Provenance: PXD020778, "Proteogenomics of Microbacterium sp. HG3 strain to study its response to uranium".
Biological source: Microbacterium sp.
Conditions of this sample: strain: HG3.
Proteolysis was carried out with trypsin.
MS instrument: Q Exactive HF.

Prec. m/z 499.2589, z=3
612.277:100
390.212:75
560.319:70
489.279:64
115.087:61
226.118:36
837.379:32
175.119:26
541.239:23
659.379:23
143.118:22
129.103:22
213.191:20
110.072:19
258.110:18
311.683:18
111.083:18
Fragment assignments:
612.28 b6
390.21 y4
560.32 y6
489.28 y5
226.12 int(PQ)
837.38 b8
175.12 y1
541.24 b5
659.38 y7
Best candidate: RGPDDAPQVAVGSAR [secure, 99%]
Modifications: none; Precursor error: +0.6 ppm; Matched intensity: 69%; Cleavages seen: 7 of 14; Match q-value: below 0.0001; Neutral mass: 1494.755 Da